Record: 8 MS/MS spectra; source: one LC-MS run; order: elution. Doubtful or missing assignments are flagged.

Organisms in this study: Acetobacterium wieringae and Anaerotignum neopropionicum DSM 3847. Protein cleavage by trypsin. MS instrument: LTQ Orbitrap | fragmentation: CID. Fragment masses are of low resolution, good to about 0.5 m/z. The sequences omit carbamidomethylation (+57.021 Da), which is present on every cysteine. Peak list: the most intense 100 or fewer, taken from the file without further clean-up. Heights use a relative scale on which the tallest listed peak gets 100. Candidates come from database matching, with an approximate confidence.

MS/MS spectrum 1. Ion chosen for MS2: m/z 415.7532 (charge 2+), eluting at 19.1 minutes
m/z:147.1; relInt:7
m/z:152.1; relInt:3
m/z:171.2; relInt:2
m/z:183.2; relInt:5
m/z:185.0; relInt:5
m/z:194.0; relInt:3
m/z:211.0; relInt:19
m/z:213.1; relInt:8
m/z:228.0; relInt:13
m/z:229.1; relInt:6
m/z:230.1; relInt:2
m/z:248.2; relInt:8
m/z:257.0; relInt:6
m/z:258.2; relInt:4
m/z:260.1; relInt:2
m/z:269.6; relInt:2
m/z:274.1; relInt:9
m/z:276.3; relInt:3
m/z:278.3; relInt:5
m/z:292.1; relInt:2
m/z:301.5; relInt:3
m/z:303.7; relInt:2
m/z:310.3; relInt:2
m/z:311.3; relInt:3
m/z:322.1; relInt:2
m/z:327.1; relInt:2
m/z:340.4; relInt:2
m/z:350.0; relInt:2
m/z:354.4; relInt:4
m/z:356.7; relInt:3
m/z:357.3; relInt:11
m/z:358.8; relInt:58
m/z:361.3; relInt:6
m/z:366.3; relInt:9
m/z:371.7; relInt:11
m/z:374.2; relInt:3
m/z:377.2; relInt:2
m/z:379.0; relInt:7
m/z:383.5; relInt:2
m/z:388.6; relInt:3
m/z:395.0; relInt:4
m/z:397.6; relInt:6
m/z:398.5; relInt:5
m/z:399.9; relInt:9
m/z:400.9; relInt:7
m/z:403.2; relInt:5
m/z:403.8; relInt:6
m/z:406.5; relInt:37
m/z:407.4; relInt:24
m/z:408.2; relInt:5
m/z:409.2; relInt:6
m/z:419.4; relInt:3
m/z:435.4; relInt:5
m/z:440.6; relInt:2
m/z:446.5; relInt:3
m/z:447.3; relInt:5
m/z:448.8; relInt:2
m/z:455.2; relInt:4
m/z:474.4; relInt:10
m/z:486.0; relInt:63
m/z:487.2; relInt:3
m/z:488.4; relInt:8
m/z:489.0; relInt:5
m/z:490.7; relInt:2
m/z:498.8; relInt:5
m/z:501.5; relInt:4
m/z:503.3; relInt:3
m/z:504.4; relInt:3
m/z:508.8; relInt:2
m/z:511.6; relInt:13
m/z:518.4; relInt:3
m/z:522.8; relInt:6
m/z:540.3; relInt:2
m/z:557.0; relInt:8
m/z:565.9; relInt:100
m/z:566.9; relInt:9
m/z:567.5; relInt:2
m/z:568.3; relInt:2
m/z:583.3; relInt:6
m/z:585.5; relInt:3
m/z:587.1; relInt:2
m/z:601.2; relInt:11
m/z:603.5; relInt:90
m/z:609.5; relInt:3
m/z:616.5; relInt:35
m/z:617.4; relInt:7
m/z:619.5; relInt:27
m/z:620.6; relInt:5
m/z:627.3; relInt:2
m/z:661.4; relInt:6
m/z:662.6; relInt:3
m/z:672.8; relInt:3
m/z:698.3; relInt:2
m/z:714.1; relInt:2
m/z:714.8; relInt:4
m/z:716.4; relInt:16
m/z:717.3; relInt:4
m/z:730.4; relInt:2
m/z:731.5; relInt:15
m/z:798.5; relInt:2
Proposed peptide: VQELLTK
Posterior probability: 0.85
Annotation:
248.2 y2
361.3 y3
474.4 y4
603.5 y5
731.5 y6
366.3 y6++
228.0 b2
357.3 b3
583.3 b5
585.5 y5-H2O
406.5 p-H2O++

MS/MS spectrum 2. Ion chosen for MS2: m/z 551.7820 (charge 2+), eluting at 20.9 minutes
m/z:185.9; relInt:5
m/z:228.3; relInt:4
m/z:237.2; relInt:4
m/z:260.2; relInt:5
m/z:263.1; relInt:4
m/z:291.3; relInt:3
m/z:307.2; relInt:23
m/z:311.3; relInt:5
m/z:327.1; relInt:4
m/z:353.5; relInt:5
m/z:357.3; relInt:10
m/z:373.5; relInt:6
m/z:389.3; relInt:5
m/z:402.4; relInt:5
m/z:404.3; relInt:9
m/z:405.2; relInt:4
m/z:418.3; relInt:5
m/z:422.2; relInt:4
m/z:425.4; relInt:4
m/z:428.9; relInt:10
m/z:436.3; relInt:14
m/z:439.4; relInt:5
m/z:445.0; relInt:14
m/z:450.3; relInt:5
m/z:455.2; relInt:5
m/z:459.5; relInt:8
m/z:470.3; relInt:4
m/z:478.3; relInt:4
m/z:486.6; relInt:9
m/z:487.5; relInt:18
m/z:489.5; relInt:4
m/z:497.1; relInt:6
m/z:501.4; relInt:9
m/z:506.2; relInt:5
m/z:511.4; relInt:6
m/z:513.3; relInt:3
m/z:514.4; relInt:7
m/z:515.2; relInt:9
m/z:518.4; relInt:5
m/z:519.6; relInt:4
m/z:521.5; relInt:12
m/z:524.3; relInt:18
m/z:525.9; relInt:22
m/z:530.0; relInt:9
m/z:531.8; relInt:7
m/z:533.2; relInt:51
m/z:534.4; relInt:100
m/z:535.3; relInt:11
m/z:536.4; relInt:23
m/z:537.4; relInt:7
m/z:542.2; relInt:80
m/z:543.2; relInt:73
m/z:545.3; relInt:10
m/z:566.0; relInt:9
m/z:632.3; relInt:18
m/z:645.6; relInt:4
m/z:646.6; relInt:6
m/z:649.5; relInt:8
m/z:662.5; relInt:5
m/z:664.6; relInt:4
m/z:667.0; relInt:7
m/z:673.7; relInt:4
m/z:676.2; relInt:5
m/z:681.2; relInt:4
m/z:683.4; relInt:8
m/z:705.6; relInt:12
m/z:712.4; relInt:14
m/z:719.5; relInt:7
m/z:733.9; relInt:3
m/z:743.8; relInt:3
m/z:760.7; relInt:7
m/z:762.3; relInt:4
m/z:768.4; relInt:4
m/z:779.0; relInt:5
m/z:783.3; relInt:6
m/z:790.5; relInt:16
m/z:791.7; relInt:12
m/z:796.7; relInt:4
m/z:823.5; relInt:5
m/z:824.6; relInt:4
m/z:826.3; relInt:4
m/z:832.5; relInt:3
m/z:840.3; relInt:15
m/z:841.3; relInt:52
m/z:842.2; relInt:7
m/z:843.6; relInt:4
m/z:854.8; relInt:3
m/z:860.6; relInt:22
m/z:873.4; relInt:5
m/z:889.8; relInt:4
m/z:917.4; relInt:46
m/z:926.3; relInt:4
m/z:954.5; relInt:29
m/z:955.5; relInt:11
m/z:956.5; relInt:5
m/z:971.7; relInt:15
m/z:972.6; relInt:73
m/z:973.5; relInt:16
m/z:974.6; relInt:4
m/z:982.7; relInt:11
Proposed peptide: GQGPTLIECK
Posterior probability: 0.50
Annotation:
307.2 y2
436.3 y3
662.5 y5
860.6 y7
917.4 y8
536.4 b6-H2O
649.5 b7-H2O

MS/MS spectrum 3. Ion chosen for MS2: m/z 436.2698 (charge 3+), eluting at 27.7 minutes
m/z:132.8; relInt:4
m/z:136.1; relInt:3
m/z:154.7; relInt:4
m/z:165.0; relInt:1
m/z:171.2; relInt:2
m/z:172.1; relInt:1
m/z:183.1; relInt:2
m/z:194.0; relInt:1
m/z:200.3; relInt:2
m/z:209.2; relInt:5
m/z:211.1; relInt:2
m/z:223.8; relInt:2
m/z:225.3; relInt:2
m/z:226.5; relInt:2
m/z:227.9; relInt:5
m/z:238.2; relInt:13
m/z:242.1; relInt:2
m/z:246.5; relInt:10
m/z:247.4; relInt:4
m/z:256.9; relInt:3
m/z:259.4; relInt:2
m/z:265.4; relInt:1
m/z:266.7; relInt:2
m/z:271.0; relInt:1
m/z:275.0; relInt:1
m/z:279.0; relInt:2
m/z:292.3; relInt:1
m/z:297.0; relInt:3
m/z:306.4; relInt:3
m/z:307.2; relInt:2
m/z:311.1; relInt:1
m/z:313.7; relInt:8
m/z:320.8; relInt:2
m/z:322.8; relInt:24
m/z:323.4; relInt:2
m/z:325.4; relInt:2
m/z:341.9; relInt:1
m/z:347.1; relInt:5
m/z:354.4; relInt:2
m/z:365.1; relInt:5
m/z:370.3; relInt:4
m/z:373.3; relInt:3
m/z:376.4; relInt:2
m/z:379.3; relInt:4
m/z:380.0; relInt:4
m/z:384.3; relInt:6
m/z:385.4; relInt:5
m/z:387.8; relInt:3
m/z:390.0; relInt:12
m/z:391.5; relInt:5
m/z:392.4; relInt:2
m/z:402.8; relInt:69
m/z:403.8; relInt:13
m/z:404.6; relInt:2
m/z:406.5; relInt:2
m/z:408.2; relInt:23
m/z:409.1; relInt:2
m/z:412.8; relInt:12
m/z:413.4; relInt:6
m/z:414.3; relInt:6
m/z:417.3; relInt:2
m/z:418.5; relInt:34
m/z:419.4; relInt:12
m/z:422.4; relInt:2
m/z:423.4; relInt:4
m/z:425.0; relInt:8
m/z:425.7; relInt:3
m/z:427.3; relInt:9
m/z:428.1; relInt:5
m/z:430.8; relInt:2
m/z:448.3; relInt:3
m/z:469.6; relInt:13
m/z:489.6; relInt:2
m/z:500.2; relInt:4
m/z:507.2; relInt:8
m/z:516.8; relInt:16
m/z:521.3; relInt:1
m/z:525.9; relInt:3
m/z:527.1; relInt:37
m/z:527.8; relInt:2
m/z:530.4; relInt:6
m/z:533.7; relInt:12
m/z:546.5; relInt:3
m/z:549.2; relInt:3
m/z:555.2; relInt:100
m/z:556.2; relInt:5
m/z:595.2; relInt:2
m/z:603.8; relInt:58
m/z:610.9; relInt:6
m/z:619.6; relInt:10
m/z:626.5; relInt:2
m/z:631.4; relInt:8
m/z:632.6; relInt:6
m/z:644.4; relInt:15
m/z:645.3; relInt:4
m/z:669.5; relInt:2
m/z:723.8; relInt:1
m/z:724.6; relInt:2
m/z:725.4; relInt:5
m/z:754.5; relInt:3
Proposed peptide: TPGNIVAIRPLR
Posterior probability: 0.70
Annotation:
725.4 y6
412.8 y7++
469.6 y8++
555.2 y10++
603.8 y11++
402.8 y11+++
238.2 b3-H2O

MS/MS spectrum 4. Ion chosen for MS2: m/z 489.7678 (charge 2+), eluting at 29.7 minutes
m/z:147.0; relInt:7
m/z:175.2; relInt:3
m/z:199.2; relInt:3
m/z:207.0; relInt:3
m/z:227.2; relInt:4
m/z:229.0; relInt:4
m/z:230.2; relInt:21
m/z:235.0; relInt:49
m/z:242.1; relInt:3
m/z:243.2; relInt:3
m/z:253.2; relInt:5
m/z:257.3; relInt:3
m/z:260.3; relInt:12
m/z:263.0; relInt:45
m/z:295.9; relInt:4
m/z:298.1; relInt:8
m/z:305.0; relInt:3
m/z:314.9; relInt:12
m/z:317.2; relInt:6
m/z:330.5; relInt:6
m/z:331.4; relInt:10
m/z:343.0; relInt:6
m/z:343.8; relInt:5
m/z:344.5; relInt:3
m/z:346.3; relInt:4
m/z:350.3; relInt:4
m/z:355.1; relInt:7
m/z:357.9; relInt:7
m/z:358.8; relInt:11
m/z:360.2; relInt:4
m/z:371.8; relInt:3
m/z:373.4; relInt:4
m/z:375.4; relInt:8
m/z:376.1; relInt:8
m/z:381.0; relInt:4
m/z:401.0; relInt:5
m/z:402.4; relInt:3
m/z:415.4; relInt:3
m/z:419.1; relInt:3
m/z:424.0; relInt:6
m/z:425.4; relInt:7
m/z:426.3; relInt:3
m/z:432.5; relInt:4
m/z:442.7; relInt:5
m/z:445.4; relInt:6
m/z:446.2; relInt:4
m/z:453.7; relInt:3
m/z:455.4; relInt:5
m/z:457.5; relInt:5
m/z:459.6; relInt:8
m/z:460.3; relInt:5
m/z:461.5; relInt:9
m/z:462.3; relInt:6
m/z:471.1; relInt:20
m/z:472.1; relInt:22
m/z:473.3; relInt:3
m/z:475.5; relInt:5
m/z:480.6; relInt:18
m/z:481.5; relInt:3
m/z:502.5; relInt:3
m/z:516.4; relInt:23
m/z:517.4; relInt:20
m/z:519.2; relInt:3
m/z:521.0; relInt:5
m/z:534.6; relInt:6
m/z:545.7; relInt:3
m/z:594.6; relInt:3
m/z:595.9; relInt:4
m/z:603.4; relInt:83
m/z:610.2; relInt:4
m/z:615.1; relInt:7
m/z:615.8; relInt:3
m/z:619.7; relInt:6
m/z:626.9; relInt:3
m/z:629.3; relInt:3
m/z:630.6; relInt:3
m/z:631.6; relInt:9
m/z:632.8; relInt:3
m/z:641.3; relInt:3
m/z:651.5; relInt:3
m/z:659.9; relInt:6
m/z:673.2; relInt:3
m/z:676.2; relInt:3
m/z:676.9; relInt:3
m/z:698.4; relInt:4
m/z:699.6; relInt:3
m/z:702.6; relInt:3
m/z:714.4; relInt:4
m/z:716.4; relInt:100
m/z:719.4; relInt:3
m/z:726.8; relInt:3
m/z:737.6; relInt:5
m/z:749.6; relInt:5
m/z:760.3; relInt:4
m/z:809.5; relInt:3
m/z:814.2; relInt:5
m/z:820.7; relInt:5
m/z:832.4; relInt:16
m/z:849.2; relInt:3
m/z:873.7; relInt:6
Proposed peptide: DFINSAALK
Posterior probability: 0.90
Annotation:
260.3 y2
331.4 y3
402.4 y4
603.4 y6
716.4 y7
358.8 y7++
263.0 b2
719.4 b7
832.4 b8
698.4 y7-H2O
235.0 a2
472.1 b4-H2O or y5-NH3
480.6 p-H2O++

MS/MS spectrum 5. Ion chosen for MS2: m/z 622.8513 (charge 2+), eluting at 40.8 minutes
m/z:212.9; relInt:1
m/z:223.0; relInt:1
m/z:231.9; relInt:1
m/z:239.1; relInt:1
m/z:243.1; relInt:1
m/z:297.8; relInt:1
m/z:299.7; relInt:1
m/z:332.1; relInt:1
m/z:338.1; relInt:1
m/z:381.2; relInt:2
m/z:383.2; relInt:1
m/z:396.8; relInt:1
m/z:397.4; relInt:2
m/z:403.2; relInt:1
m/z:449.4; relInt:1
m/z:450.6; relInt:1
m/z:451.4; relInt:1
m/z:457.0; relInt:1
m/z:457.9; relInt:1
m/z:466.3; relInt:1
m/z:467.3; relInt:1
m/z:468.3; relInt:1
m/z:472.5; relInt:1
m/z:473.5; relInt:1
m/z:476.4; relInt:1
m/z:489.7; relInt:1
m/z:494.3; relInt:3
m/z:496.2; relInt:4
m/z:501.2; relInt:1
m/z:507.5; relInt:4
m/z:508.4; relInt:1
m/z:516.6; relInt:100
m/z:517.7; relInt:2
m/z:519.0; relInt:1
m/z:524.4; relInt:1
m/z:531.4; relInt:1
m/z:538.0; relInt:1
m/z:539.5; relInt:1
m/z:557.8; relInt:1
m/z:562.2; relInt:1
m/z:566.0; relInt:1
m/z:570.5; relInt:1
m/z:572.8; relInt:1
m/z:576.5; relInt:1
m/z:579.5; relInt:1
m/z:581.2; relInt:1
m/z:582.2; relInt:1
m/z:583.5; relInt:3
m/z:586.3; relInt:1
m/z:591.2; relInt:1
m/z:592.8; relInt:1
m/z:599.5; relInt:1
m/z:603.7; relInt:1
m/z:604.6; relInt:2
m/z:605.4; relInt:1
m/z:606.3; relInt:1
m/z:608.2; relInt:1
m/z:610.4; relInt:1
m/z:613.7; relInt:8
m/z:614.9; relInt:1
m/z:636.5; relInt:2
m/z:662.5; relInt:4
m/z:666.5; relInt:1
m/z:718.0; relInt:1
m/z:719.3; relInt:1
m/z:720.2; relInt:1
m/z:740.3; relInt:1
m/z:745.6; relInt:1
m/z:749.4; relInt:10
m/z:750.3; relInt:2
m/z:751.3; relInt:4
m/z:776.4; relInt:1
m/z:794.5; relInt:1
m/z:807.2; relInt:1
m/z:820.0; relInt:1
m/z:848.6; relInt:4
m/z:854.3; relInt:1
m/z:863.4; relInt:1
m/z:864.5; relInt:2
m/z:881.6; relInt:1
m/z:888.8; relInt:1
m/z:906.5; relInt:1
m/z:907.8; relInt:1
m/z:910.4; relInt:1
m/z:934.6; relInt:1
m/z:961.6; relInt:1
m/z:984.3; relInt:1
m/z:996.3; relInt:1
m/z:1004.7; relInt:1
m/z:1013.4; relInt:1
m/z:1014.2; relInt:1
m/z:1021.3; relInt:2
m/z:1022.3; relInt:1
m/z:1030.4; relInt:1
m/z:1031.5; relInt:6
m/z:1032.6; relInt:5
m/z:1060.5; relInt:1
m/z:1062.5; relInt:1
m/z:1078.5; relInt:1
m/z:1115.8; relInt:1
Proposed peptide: GLILVSPEGFGR
Posterior probability: 0.70
Annotation:
749.4 y7
583.5 b6
613.7 p-H2O++
750.3 y7 isotope

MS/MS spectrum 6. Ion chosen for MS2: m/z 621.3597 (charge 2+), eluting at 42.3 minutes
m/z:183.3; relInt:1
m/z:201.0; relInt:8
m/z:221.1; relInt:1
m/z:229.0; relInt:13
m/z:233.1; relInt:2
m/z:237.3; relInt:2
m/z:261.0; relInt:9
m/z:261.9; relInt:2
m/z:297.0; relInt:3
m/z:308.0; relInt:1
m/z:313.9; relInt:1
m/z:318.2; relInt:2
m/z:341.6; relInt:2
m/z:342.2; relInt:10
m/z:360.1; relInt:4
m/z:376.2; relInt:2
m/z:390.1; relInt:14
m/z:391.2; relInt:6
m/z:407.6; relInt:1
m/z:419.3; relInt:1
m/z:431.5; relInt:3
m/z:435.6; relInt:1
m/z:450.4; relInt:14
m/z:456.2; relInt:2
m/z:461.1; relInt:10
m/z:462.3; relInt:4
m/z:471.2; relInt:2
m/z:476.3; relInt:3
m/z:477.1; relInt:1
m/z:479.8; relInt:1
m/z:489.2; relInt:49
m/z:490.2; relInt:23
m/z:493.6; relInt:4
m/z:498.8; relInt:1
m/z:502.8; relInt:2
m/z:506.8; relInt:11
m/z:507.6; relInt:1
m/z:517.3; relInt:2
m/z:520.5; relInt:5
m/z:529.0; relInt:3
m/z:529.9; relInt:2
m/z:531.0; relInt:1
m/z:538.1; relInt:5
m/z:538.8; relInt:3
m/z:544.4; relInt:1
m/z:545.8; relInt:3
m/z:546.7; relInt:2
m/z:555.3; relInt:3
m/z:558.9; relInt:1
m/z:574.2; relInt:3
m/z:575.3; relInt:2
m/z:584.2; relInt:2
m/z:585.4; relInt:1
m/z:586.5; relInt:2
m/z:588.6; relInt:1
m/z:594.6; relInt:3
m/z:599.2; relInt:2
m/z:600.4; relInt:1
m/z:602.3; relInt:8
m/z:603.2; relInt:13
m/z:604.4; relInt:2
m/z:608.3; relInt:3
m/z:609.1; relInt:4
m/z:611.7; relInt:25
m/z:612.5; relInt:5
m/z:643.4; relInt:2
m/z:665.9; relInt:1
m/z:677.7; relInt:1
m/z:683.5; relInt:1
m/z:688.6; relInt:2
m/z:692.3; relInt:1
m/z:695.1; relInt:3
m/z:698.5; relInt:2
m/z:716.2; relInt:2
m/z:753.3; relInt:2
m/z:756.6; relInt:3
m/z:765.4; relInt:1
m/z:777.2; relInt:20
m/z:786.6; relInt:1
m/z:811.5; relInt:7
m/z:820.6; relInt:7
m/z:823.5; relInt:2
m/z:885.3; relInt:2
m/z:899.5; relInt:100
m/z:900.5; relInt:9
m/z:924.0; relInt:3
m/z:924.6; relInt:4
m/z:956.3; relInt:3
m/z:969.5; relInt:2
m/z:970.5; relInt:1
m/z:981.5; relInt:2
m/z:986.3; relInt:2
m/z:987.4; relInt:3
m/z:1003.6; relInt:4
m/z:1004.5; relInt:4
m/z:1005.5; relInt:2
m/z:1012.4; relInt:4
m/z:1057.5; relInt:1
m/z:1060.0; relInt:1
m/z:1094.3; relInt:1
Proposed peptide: DGLAEIVLIGNK
Posterior probability: 0.75
Annotation:
261.0 y2
318.2 y3
431.5 y4
756.6 y7
599.2 b6
811.5 b8
924.6 b9

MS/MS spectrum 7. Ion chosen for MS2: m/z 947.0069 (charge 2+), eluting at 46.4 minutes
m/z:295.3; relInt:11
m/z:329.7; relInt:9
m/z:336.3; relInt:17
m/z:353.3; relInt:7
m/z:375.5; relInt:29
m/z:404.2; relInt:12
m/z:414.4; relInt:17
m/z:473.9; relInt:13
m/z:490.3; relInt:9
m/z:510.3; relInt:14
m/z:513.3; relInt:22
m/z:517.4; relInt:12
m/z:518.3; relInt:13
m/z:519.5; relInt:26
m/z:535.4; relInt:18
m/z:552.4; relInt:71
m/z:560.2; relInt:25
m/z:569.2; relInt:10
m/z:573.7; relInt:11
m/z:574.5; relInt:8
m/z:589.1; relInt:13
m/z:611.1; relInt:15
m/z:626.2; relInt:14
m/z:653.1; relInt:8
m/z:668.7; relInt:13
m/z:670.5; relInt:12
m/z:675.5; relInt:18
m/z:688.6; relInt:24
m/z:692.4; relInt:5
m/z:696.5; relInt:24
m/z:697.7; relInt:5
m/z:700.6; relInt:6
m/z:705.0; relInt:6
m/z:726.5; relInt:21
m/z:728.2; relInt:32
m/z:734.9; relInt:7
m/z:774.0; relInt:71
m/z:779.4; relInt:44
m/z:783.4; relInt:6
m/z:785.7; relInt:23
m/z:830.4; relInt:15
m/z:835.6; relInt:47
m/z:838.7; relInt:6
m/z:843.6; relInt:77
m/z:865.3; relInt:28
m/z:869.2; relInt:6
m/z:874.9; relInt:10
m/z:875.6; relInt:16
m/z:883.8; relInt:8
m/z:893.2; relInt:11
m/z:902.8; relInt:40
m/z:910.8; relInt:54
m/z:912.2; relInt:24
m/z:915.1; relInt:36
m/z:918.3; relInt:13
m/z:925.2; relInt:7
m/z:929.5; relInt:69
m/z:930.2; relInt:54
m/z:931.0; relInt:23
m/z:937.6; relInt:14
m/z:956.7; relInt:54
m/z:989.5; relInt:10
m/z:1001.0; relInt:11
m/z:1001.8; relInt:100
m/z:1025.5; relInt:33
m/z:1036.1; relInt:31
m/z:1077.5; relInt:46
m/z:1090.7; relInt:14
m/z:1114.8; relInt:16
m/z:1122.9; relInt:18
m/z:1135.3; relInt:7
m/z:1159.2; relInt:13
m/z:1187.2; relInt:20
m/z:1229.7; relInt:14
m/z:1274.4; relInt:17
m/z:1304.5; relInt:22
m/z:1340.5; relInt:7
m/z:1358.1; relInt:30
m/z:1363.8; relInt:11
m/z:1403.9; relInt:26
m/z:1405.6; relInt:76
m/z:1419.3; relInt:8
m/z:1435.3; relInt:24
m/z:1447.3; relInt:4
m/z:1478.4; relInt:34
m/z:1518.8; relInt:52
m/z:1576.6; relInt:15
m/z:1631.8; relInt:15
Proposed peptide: YTVTAQDIANGASLILDK
Posterior probability: 0.98
Annotation:
375.5 y3
688.6 y6
1001.8 y10
1114.8 y11
1229.7 y12
779.4 b7
1077.5 b10
1405.6 b14
1518.8 b15
1631.8 b16
518.3 b5-H2O
875.6 b8-NH3
336.3 a3
670.5 y6-H2O or y13-H2O++

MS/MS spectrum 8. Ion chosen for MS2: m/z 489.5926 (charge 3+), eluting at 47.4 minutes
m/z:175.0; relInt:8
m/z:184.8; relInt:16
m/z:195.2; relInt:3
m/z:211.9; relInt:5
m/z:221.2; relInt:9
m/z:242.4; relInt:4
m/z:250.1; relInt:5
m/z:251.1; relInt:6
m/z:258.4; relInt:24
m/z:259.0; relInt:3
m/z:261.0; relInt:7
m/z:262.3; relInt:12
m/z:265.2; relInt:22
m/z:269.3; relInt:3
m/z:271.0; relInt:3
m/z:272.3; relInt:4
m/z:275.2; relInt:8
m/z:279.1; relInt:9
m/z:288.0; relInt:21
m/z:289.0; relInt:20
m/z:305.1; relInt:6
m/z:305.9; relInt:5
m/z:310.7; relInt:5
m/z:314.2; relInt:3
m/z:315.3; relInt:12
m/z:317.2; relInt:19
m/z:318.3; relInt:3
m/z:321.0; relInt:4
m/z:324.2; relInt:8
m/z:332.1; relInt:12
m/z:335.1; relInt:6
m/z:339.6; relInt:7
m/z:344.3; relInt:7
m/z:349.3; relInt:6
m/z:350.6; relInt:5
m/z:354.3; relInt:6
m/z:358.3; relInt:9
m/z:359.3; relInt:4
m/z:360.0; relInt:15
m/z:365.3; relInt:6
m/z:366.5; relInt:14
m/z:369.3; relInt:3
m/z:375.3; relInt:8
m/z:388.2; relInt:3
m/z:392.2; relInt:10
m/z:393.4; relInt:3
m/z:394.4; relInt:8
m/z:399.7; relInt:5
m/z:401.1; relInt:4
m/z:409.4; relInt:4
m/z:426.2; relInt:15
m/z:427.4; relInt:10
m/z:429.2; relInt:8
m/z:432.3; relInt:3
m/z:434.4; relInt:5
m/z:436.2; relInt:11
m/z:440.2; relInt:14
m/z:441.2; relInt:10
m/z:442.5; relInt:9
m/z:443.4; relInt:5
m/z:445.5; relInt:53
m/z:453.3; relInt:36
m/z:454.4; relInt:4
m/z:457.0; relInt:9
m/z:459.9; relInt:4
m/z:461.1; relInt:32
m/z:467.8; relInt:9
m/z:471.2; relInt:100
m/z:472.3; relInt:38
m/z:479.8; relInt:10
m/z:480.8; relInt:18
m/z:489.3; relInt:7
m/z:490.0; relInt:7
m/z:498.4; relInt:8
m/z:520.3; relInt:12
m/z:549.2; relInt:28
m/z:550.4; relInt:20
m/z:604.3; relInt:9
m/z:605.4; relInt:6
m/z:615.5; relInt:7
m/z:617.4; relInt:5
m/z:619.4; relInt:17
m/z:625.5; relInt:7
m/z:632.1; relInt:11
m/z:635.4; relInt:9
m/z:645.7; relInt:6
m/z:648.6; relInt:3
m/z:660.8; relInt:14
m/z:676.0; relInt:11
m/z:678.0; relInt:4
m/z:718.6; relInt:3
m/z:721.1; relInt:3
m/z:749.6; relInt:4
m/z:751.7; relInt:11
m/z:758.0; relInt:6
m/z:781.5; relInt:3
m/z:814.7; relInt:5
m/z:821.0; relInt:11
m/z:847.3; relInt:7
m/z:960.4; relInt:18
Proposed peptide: none found